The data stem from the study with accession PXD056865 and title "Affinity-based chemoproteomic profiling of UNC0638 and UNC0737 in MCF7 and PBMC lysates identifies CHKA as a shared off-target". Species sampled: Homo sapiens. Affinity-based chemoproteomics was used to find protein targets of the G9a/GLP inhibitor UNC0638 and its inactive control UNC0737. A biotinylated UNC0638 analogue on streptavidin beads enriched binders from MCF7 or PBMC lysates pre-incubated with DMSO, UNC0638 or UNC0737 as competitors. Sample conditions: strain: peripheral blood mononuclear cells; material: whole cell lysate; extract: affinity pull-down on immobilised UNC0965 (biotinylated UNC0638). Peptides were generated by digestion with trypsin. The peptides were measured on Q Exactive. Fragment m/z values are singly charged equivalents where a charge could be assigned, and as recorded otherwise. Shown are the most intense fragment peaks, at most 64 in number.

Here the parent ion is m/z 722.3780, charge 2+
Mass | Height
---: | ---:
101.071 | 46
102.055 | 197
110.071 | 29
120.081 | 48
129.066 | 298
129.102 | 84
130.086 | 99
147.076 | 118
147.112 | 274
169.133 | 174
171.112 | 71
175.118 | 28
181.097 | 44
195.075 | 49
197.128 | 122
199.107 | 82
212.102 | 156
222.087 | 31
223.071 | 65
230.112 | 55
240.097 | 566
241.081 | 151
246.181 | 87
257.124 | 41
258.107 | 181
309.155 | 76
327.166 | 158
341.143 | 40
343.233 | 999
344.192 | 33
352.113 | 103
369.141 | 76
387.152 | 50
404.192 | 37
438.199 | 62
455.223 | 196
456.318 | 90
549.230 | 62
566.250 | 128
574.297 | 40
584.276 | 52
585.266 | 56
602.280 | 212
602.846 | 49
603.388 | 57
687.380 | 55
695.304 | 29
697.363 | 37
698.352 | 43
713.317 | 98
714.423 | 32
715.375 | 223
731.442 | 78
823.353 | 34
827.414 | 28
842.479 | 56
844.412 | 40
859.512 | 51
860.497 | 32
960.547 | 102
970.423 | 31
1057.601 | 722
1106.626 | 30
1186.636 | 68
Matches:
* EQEPTQQFIPVK 99%
Elemental formula: C65H102N16O21
Calculated monoisotopic mass: 1442.7405 Da
Backbone bonds with an ion: 10 of 11
Taxon: Homo sapiens
Marked peaks: 147.112: y1, 246.181: y2, 343.233: y3, 456.318: y4, 603.388: y5, 731.442: y6, 859.512: y7, 960.547: y8, 1057.601: y9, 1186.636: y10, 258.107: b2, 387.152: b3, 713.317: b6, 129.102: y1-H2O, 130.086: y1-NH3, 714.423: y6-NH3, 842.479: y7-NH3, 240.097: b2-H2O, 241.081: b2-NH3, 369.141: b3-H2O, 695.304: b6-H2O, 823.353: b7-H2O, 970.423: b8-H2O, 102.055: a1, 230.112: a2, 169.133: int PV-CO, 171.112: int PT-CO, 181.097: int PT-H2O, 197.128: int PV, 199.107: int PT, 257.124: int QQ, 309.155: int PTQ-H2O, 327.166: int PTQ, 404.192: int QQF, 455.223: int PTQQ, 715.375: int PTQQFI, 101.071: Q immonium, 120.081: F immonium